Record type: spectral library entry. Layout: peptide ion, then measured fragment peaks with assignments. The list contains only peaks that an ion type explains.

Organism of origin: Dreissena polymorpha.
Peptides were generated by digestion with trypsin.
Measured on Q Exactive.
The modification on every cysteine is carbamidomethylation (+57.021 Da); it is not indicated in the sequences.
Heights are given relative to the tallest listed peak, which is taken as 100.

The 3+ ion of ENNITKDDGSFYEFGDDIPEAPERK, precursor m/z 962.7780
226.0817,6 b2-H2O;
227.1019,6 int PE;
244.0927,9 b2;
288.0810,3 int DDG;
293.1121,7 int YE;
340.1224,11 b3-H2O;
358.1336,12 b3;
413.7236,24 y7^2+;
435.1523,13 int FGDD;
529.3067,18 y4;
600.3461,24 y5;
729.3847,9 y6;
809.4161,7 y7-NH3;
826.4424,100 y7;
939.5245,14 y8;
1054.5507,8 y9;
1056.4617,7 b10-H2O;
1074.4592,3 b10;
1169.5691,3 y10;
1203.5347,3 b11-H2O;
1208.5653,4 y21^2+;
1221.5262,9 b11;
1226.5969,22 y11;
1373.6666,15 y12;
1384.6060,3 b12;
1502.6835,3 y13;
1513.6425,7 b13
Estimated confidence: firm

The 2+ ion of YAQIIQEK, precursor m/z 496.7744
84.0450,10 immonium E-H2O;
84.0814,13 immonium K-NH3;
86.0970,26 immonium L/I;
101.0714,28 immonium Q;
129.1022,19 y1-H2O;
130.0860,6 y1-NH3;
136.0757,100 immonium Y;
147.1130,8 y1;
172.1073,9 int AQ-CO;
200.1029,9 int AQ;
207.1129,50 a2;
235.1073,14 b2;
242.1500,9 int QI;
258.1436,6 y2-H2O;
276.1552,8 y2;
363.1670,6 b3;
370.7198,11 y6-H2O^2+;
386.2029,11 y3-H2O;
387.1873,16 y3-NH3;
404.2148,8 y3;
517.2983,20 y4;
630.3768,15 y5;
741.4164,13 y6-NH3;
758.4391,10 y6;
829.4807,8 y7
Estimated confidence: firm

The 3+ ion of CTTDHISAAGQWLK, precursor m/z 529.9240
110.0715,49 immonium H;
129.1023,100 y1-H2O;
130.0864,29 y1-NH3;
133.0431,29 a1;
147.1126,41 y1;
159.0914,51 immonium W;
186.0867,10 int GQ;
234.0898,18 a2;
260.1967,16 y2;
262.0845,11 b2;
308.1123,11 b5^2+;
354.1392,19 int TDH;
446.2764,20 y3;
587.2215,17 a5;
615.2161,26 b5;
631.3582,22 y5;
702.3914,21 y6;
773.4355,19 y7;
860.4619,49 y8
Estimated confidence: firm

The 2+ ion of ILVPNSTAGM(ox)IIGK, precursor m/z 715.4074
129.1023,54 y1-H2O;
130.0863,13 y1-NH3;
147.1128,21 y1;
169.1338,13 int VP-CO;
197.1286,24 int VP;
199.1805,79 a2;
204.1337,12 y2;
212.1030,15 int PN;
227.1752,100 b2;
394.7224,10 y8-H2O^2+;
552.7894,23 y11^2+;
634.3559,8 y6;
893.4746,10 y9;
1040.5736,18 y11-CH4SO;
1104.5709,24 y11
Estimated confidence: firm